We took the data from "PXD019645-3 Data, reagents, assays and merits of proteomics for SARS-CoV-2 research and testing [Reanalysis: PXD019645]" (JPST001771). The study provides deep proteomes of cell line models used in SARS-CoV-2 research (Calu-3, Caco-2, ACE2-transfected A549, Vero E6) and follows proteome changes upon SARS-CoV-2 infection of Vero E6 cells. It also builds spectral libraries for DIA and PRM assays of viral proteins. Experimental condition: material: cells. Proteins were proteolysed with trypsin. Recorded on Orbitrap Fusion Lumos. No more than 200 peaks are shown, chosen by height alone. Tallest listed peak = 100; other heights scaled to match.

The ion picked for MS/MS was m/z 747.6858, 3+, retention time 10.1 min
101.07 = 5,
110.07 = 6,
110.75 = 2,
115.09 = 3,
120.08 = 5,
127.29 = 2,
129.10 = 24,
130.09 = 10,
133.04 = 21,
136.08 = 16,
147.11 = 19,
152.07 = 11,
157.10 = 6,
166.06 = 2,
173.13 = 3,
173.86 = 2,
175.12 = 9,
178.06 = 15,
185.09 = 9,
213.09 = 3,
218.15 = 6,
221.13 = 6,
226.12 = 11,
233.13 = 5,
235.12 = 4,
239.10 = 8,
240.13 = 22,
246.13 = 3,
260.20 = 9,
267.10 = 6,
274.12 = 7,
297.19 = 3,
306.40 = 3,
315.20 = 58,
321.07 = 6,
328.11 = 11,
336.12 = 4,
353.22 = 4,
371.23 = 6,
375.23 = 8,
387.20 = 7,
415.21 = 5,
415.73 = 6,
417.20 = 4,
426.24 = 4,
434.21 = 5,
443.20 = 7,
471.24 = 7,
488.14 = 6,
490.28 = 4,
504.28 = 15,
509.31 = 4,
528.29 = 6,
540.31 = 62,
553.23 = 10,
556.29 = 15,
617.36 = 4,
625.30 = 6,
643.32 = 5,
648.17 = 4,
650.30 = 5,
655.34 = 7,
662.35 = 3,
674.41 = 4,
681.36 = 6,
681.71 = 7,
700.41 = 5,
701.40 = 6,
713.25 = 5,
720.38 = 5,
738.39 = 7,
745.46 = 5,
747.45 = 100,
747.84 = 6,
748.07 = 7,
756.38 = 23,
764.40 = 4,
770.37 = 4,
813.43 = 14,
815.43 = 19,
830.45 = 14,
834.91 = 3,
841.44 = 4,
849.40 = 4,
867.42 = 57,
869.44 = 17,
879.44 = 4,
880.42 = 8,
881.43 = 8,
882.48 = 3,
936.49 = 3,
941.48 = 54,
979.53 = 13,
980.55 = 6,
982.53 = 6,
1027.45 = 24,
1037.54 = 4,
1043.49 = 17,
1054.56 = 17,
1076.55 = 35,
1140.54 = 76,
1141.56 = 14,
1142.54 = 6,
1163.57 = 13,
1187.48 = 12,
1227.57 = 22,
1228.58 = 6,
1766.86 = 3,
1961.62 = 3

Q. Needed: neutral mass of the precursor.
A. Subtract 1.00728 from the m/z and multiply the result by 3: 2240.036 Da.

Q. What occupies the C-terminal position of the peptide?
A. K, lysine.

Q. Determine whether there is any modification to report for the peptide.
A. Yes (carbamidomethylation on C11 and carbamidomethylation on C12).

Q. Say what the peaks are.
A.
147.11	y1
218.15	y2
315.20	y3
540.31	y5
655.34	y6
770.37	y7
867.42	y8
434.21	y8²⁺
1027.45	y9
1187.48	y10
443.20	b4
556.29	b5
643.32	b6
813.43	b8
941.48	b9
471.24	b9²⁺
1054.56	b10
129.10	y1-H2O
130.09	y1-NH3
426.24	y4-NH3
849.40	y8-H2O
625.30	b6-H2O
738.39	b7-H2O
1037.54	b10-NH3
221.13	a2
415.21	a4
528.29	a5
328.11	int(PDD)
371.23	int(LSLG)
488.14	int(C(cam)PDD)
553.23	int(PDDPQ)
101.07	Imm-Q
110.07	Imm-H
120.08	Imm-F
133.04	Imm-C(cam)

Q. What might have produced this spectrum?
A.
1. TFGHLSLGQIC(cam)C(cam)PDDPQPAK | 99%

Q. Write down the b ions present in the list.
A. b4, b5, b6, b8, b9 and b10.

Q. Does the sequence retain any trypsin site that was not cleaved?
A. None present.

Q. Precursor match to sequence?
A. Since the calculated m/z is 747.6858, the error works out to +0.1 ppm.

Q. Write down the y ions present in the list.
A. y1, y2, y3, y5, y6, y7, y8, y9 and y10.